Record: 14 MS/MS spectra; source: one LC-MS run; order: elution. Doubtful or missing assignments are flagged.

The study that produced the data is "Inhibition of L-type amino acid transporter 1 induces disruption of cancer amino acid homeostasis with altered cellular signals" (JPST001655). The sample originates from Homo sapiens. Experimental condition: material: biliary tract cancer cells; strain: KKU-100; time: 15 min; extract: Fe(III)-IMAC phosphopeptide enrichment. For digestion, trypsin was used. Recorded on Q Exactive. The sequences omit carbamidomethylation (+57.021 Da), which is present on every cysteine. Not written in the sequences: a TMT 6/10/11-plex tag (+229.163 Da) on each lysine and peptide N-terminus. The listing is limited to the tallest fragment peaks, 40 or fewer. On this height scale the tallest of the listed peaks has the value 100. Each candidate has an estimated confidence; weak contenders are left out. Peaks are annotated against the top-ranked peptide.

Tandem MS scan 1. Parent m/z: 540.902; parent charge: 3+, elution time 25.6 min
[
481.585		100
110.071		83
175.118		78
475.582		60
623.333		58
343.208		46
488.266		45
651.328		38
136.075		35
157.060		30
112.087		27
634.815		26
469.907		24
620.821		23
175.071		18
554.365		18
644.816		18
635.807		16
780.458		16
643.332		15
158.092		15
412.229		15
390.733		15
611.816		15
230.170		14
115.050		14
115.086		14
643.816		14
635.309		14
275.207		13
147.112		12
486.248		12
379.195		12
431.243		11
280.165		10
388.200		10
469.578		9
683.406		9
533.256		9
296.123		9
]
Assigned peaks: 110.071 = imm. H, 112.087 = imm. R-NH3, 136.075 = imm. Y, 158.092 = y1-NH3, 175.118 = y1, 230.170 = whole tag, 343.208 = y3, 412.229 = y4-H3PO4, 431.243 = b3, 488.266 = b4, 623.333 = a5, 651.328 = b5
Proposed sequence: GGSGYHS[+79.9663]RS[+79.9663]PAR (almost certain)

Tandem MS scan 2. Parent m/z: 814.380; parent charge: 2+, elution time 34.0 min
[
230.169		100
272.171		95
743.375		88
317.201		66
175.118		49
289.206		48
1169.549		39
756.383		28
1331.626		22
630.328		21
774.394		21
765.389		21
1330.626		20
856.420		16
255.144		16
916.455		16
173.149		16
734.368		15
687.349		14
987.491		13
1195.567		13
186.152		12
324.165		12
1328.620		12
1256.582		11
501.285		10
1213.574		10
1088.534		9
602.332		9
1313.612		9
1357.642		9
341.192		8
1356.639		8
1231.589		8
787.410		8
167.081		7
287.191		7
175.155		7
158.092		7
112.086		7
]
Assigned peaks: 112.086 = imm. R-NH3, 158.092 = y1-NH3, 175.118 = y1, 230.169 = whole tag, 255.144 = y2-NH3, 272.171 = y2, 289.206 = a1, 317.201 = b1, 341.192 = y3-H3PO4, 501.285 = b3, 602.332 = a4, 630.328 = b4, 687.349 = b5, 765.389 = p-H3PO4++, 916.455 = b7, 987.491 = b8, 1088.534 = b9, 1213.574 = y12-H3PO4
Proposed sequence: SPSEGQTATTS[+79.9663]PR (almost certain)

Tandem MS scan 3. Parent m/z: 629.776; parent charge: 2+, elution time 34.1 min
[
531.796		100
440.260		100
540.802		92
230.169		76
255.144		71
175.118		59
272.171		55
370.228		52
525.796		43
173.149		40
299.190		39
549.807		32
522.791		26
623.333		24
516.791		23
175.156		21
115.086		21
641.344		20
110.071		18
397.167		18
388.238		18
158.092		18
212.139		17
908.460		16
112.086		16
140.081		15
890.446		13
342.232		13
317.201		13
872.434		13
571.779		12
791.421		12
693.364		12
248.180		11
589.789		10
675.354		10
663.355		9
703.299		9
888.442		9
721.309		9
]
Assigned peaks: 112.086 = imm. R-NH3, 158.092 = y1-NH3, 175.118 = y1, 230.169 = whole tag, 255.144 = y2-NH3, 272.171 = y2, 370.228 = b2-H3PO4, 397.167 = b1, 440.260 = y4, 693.364 = y7-H3PO4, 721.309 = b5-H3PO4
Proposed sequence: S[+79.9663]APS[+79.9663]SPAPR (more likely than not) / S[+79.9663]APSS[+79.9663]PAPR (less likely)

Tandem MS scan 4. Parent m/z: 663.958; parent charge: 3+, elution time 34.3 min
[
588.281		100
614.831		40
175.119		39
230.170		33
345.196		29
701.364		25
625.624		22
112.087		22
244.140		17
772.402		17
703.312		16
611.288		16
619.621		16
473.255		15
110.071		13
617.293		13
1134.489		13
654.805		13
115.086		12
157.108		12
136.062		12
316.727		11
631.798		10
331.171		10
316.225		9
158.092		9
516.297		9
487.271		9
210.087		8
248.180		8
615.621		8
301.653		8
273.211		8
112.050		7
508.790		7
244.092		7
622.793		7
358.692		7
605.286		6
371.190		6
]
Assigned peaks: 112.087 = imm. R-NH3, 157.108 = y1-H2O, 158.092 = y1-NH3, 175.119 = y1, 230.170 = whole tag, 244.092 = int QD, 244.140 = y2-H3PO4, 301.653 = y5-H3PO4++, 331.171 = y3-H3PO4, 345.196 = b1, 473.255 = b2, 487.271 = y4-H3PO4, 588.281 = b3, 701.364 = b4, 703.312 = b10++, 772.402 = b5, 1134.489 = b8
Proposed sequence: DQDLASCDRDRSS[+79.9663]R (more likely than not) / DQDLASCDRDRS[+79.9663]SR (less likely)

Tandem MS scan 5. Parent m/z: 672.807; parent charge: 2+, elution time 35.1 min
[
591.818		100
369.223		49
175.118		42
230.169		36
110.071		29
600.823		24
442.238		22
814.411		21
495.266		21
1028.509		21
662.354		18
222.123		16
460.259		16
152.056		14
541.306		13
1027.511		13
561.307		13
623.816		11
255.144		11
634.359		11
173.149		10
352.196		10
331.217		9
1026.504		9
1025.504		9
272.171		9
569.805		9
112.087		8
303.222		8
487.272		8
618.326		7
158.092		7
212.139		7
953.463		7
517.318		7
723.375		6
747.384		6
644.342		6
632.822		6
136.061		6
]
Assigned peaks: 112.087 = imm. R-NH3, 158.092 = y1-NH3, 175.118 = y1, 230.169 = whole tag, 255.144 = y2-NH3, 272.171 = y2, 303.222 = a1, 331.217 = b1, 352.196 = y3-NH3, 369.223 = y3, 460.259 = b2, 561.307 = b3, 623.816 = p-H3PO4++, 634.359 = a4, 644.342 = b4-H2O, 662.354 = b4
Proposed sequence: TETTM[+15.9949]S[+79.9663]PPR (almost certain)

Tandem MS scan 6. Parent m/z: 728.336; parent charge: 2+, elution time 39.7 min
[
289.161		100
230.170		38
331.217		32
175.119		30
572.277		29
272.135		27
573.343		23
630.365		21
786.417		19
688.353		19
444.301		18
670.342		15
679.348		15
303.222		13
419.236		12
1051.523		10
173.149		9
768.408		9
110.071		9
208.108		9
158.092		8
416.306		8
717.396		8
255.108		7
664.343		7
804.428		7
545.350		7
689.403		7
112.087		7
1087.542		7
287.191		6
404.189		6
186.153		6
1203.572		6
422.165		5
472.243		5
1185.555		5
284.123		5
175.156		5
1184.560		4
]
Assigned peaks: 112.087 = imm. R-NH3, 158.092 = y1-NH3, 175.119 = y1, 230.170 = whole tag, 272.135 = y2-NH3, 284.123 = int PAD, 289.161 = y2, 303.222 = a1, 331.217 = b1, 404.189 = y3, 416.306 = a2, 444.301 = b2, 545.350 = a3, 572.277 = y5, 573.343 = b3, 630.365 = b4, 679.348 = p-H3PO4++, 689.403 = a5, 717.396 = b5, 786.417 = b6-H3PO4
Proposed sequence: TIEGSS[+79.9663]PADNR (almost certain)

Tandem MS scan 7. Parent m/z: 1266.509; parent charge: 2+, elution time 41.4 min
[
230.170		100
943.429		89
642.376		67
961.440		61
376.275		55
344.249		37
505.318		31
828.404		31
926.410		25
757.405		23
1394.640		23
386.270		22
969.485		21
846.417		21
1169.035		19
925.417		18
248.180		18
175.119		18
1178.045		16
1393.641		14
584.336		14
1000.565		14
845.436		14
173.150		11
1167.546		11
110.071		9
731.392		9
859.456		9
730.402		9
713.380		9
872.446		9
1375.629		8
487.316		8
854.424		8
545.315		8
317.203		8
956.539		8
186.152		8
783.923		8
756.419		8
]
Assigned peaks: 110.071 = imm. H, 230.170 = whole tag, 376.275 = y1, 386.270 = b1, 487.316 = a2, 505.318 = y2, 584.336 = b3-H3PO4, 642.376 = y3, 713.380 = b4-H3PO4, 757.405 = y4, 828.404 = b5-H3PO4, 854.424 = y5-H2O, 943.429 = b6-H3PO4, 969.485 = y6, 1167.546 = y8-H3PO4, 1393.641 = y10-H3PO4, 1394.640 = y10-H3PO4 M+1
Proposed sequence: RES[+79.9663]EDDPES[+79.9663]EPDDHEK (almost certain)

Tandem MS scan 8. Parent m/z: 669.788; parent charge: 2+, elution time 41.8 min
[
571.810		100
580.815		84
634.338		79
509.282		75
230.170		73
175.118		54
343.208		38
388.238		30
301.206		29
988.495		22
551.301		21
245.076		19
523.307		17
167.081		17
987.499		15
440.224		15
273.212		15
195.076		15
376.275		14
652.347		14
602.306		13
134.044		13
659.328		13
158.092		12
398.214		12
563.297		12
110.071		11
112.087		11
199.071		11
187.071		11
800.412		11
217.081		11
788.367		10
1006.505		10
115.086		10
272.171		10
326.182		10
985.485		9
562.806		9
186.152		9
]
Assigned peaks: 112.087 = imm. R-NH3, 158.092 = y1-NH3, 175.118 = y1, 230.170 = whole tag, 273.212 = a1, 301.206 = b1, 326.182 = y3-NH3, 343.208 = y3, 388.238 = b2, 509.282 = y5-H3PO4, 523.307 = a3, 551.301 = b3, 634.338 = b4-H3PO4
Proposed sequence: ASYT[+79.9663]PS[+79.9663]PAR (almost certain)

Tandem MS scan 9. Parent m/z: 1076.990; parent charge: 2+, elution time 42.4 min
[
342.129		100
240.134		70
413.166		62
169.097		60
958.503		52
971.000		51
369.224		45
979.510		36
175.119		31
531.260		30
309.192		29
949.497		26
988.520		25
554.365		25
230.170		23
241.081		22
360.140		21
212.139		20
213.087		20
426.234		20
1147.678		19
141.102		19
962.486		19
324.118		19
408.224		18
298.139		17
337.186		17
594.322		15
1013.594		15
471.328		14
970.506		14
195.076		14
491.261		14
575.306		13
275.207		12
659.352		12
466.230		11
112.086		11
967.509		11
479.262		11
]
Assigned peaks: 112.086 = imm. R-NH3, 175.119 = y1, 230.170 = whole tag, 369.224 = y3, 531.260 = b3, 575.306 = y5-H3PO4
Proposed sequence: EGDVLRRS[+79.9663]EEHS[+79.9663]PPR (highly likely)

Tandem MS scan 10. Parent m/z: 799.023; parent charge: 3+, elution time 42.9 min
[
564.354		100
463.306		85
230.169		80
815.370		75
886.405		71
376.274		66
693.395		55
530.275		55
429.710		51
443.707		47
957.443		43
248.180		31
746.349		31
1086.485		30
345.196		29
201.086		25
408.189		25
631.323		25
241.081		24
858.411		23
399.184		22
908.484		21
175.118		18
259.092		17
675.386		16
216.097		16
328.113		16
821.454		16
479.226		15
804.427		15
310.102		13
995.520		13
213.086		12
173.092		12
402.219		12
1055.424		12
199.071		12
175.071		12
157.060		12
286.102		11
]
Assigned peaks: 157.060 = int SS-H2O, 173.092 = int AE-CO, 175.071 = int SS, 201.086 = int AE, 216.097 = int SQ, 230.169 = whole tag, 241.081 = int EE-H2O, 259.092 = int EE, 345.196 = b1, 376.274 = y1, 402.219 = b2, 463.306 = y2, 530.275 = b3, 564.354 = y3, 631.323 = b4, 675.386 = y4-H2O, 693.395 = y4, 746.349 = b5, 804.427 = y5-NH3, 815.370 = b6-H3PO4, 821.454 = y5, 886.405 = b7-H3PO4, 908.484 = y6, 957.443 = b8-H3PO4, 995.520 = y7, 1055.424 = b8, 1086.485 = b9-H3PO4
Proposed sequence: DGQTDS[+79.9663]AAEESSSQETSK (almost certain)

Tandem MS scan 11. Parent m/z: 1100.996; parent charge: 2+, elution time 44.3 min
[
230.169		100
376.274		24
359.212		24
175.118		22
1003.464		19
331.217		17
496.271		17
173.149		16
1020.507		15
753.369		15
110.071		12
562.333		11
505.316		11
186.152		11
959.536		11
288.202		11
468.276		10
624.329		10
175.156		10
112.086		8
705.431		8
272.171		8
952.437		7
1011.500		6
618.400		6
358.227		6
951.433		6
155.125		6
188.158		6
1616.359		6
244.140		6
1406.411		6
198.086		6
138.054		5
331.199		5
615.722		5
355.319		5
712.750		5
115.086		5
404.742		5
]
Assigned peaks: 110.071 = imm. H, 230.169 = whole tag, 331.217 = a1, 359.212 = b1, 376.274 = y1, 468.276 = a2, 496.271 = b2, 505.316 = y2, 618.400 = y3, 624.329 = b3, 705.431 = y4, 753.369 = b4, 951.433 = b6-CH4SO, 952.437 = b6-CH4SO M+1, 959.536 = y7-H3PO4
Proposed sequence: EHQEM[+15.9949]DEGS[+79.9663]QSLEK (highly likely)

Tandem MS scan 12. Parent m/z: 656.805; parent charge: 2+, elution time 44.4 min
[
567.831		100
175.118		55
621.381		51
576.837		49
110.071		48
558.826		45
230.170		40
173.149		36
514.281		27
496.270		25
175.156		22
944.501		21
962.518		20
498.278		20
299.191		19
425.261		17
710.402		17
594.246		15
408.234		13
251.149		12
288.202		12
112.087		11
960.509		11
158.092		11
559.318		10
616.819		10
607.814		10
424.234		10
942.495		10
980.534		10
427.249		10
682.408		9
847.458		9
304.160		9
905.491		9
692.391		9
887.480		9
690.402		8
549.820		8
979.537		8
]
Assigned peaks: 110.071 = imm. H, 112.087 = imm. R-NH3, 158.092 = y1-NH3, 175.118 = y1, 230.170 = whole tag, 288.202 = y2, 408.234 = y3-NH3, 425.261 = y3, 427.249 = b2-H3PO4, 594.246 = b3-H3PO4, 607.814 = p-H3PO4++, 621.381 = y5, 690.402 = y6-H3PO4
Proposed sequence: S[+79.9663]QS[+79.9663]PVHLR (almost certain)

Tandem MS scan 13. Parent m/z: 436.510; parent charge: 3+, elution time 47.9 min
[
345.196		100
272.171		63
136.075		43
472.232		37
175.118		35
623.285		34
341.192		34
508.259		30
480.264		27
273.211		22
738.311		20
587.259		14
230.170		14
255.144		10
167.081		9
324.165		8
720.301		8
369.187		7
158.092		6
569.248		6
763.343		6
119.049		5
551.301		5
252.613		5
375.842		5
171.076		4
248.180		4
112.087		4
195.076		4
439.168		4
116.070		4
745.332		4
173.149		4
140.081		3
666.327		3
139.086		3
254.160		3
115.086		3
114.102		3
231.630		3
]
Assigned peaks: 112.087 = imm. R-NH3, 136.075 = imm. Y, 158.092 = y1-NH3, 175.118 = y1, 230.170 = whole tag, 254.160 = y2-H2O, 255.144 = y2-NH3, 272.171 = y2, 341.192 = y3-H3PO4, 345.196 = b1, 439.168 = y3, 472.232 = y4-H3PO4, 480.264 = a2, 508.259 = b2, 587.259 = y5-H3PO4, 623.285 = b3, 720.301 = b4-H2O, 738.311 = b4
Proposed sequence: DYDDMS[+79.9663]PR (almost certain)

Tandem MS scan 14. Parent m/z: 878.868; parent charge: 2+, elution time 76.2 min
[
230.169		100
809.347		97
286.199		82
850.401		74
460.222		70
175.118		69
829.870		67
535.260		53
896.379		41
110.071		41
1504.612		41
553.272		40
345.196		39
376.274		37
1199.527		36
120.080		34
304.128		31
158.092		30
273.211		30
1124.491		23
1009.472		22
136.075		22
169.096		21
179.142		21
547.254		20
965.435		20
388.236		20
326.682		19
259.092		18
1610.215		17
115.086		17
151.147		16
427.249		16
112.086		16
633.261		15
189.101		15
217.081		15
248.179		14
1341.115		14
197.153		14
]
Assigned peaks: 112.086 = imm. R-NH3, 120.080 = imm. F, 158.092 = y1-NH3, 175.118 = y1, 230.169 = whole tag, 345.196 = b1, 460.222 = b2, 535.260 = y5-H3PO4, 547.254 = b3, 809.347 = b5, 829.870 = p-H3PO4++, 850.401 = y8-H3PO4, 896.379 = b6, 965.435 = y9-H3PO4, 1009.472 = b7, 1124.491 = b8, 1199.527 = y11-H3PO4
Proposed sequence: DDSFDSLDSFGS[+79.9663]R (more likely than not) / DDSFDSLDS[+79.9663]FGSR (less likely)